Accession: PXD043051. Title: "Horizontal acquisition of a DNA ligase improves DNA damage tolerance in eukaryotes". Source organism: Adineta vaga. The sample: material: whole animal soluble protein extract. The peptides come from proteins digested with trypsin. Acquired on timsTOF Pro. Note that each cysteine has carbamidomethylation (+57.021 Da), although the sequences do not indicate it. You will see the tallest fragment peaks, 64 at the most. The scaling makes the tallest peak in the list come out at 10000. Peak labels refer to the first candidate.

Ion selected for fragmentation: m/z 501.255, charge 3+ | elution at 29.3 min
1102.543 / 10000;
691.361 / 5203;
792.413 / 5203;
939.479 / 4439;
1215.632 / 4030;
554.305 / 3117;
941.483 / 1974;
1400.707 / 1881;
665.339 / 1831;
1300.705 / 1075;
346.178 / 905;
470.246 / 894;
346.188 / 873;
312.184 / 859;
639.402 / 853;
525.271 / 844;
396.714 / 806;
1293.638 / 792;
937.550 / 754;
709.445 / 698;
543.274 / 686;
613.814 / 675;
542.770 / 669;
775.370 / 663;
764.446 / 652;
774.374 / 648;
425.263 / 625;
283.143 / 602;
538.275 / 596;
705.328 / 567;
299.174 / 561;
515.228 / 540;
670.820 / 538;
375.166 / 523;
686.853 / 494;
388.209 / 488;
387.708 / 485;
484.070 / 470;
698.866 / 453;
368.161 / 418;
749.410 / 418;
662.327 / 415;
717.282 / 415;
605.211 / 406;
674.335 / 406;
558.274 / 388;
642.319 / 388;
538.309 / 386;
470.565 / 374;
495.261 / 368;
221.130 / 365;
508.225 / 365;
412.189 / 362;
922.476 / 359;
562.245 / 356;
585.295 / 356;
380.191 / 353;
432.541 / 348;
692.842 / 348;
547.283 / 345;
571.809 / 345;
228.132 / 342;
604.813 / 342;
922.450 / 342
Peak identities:
- y2 +HR, 312.184
- y3 +L, 425.263
- y4 +E, 554.305
- y5 +H, 691.361
- y5++, 346.188
- y6 +T, 792.413
- y6++, 396.714
- y7 +F, 939.479
- y7++, 470.246
- y8 +Y, 1102.543
- y9 +I, 1215.632
- y10++ +N, 665.339
- y11 +A, 1400.707
- y5-NH3, 674.335
- y6-H2O++, 387.708
- y7-NH3, 922.450
- y8-H2O++, 542.770
- parent-H2O+++, 495.261
- internal ANI, 299.174
- internal HEL, 380.191
- internal YFT, 412.189
- internal FTHE, 515.228
- internal IYFT, 525.271
- y6-H2O++ M+1, 388.209
- y8-H2O++ M+1, 543.274
Plausible peptides:
* TANIYFTHELHR [99%]
Modifications: none
Bond coverage: 10 of 11